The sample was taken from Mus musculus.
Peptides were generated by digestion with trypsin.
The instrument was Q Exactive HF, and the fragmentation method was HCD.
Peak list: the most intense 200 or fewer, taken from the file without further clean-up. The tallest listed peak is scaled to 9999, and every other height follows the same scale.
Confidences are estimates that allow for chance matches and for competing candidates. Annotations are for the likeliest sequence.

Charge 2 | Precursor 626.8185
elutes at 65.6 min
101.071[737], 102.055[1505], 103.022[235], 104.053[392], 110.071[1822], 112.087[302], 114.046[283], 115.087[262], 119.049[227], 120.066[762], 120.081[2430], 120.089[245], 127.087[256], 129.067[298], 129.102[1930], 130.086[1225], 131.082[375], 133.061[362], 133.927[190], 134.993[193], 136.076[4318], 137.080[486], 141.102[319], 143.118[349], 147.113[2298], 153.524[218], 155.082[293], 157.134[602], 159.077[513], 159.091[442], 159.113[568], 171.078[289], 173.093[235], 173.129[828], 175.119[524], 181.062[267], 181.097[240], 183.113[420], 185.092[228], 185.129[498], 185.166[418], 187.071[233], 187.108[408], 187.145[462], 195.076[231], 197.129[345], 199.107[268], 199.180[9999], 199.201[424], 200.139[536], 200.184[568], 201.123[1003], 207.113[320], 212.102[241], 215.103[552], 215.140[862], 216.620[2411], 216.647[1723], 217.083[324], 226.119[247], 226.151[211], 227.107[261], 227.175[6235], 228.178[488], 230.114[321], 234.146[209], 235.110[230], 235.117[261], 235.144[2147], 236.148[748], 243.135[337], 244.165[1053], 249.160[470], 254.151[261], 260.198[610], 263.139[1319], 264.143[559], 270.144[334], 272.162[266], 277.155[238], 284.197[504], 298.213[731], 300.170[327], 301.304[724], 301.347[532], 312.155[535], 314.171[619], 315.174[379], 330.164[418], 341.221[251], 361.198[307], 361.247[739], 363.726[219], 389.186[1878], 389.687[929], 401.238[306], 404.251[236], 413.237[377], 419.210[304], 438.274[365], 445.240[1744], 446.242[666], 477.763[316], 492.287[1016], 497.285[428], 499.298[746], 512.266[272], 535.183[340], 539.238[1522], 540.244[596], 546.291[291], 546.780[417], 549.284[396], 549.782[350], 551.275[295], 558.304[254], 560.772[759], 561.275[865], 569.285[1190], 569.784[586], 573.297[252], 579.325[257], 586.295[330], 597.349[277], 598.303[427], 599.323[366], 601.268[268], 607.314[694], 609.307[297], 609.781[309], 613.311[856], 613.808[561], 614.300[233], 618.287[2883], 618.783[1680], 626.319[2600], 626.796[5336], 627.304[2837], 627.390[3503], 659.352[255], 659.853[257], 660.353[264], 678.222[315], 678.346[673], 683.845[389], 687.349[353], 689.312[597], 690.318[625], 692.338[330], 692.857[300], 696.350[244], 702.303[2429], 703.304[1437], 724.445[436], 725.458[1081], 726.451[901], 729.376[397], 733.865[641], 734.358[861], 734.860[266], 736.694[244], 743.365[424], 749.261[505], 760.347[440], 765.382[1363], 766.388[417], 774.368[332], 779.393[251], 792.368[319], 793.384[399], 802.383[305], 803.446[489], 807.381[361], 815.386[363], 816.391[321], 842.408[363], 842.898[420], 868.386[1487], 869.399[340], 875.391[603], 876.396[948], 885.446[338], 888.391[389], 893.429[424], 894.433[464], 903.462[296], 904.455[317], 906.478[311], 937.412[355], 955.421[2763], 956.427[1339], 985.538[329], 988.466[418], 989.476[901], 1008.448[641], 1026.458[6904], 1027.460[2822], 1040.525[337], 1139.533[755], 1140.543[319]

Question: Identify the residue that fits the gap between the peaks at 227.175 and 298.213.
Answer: It works out to 71.038, which fits alanine (A) (residue mass 71.037).

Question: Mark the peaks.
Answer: 199.180 a2; 1026.458 y10; 227.175 b2; 1027.460 y10 M+1; 955.421 y9; 147.113 y1; 129.102 y1-H2O; 868.386 y8; 765.382 y7; 956.427 y9 M+1; 130.086 y1-NH3; 492.287 y4; 561.275 y11-H2O(2+); 1139.533 y11; 361.247 y3; 298.213 b3; 607.314 y5; 678.346 y6; 1008.448 y10-H2O; 260.198 y2; 200.184 a2 M+1; 228.178 b2 M+1; 766.388 y7 M+1; 104.053 imm. M; 937.412 y9-H2O; 1140.543 y11 M+1; 272.162 internal LAS; 254.151 internal LAS-H2O

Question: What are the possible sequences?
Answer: LLASCSADMTIK
Confidence: 0.99
Not ruled out: none in contention